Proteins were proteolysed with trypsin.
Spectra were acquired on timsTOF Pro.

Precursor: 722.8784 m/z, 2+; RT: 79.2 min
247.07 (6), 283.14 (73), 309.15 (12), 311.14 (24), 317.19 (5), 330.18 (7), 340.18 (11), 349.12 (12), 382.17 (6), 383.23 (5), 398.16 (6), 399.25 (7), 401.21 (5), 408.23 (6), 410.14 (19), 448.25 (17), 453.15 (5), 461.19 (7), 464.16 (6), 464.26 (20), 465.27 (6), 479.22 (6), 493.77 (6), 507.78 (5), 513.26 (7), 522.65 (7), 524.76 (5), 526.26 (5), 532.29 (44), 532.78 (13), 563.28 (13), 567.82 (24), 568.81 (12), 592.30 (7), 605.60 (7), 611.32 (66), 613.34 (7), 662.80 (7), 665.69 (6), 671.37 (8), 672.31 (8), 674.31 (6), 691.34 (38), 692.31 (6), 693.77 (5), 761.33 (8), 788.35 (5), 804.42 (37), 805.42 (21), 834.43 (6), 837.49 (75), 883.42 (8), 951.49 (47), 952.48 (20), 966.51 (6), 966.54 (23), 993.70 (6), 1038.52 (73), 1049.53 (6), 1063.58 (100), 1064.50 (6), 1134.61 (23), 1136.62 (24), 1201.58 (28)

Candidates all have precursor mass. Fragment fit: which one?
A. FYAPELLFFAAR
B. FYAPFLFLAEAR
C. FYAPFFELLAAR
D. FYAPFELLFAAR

A
Tally of matched b and y ions: 12 for A, 7 for B, 8 for C and 9 for D.

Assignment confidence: high, 99%
Assignments: 1063.58 = y9; 837.49 = y7; 283.14 = a2; 611.32 = y5; 532.29 = y9²⁺; 311.14 = b2; 567.82 = y10²⁺; 966.54 = y8; 1134.61 = y10; 464.26 = y4; 382.17 = b3; 479.22 = b4; 834.43 = b7; 317.19 = y3